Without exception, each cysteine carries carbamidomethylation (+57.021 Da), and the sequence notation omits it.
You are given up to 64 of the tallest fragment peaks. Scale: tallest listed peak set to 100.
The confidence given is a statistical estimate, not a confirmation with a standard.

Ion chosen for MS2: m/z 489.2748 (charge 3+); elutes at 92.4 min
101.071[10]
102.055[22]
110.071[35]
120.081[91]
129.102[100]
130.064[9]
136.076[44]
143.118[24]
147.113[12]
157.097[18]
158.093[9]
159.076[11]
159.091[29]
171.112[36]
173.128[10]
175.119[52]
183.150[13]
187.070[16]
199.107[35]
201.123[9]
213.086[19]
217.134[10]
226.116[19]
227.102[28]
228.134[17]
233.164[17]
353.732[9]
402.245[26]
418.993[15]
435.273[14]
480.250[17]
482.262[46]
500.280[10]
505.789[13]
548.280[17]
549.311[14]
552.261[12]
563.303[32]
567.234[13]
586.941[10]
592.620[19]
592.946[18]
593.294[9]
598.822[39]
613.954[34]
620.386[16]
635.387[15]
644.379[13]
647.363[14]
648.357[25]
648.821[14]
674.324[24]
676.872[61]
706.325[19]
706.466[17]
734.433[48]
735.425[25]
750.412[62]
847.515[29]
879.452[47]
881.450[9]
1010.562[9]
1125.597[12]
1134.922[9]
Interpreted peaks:
- immonium F, 120.081
- y12++, 676.872
- y1, 175.119
- y6, 734.433
- immonium Y, 136.076
- y10++, 598.822
- b2, 171.112
- y9++, 563.303
- y7, 847.515
- y11++, 648.357
- a2, 143.118
- int(GVA), 228.134
- y5, 620.386
- y8++, 505.789
- y9, 1125.597
- y8, 1010.562
- y1-NH3, 158.093
Candidates:
* IGVADYLNGFLKR - 0.99
Formula: C68H108N18O18 | Precursor error: -4.3 ppm | Matched intensity: 36% | Bonds covered: 9 of 12 | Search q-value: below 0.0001 | Precursor neutral mass: 1464.803 Da | Order taken from the database: G9-K12

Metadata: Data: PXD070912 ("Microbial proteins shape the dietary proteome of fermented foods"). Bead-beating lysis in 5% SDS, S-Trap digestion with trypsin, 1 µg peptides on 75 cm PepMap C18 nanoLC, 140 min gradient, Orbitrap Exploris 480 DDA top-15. Sample details: material: tempeh; extract: SDS lysate, S-Trap tryptic peptides. The digestion used trypsin. Peptides were fragmented with HCD and the spectra were recorded on Orbitrap Exploris 480.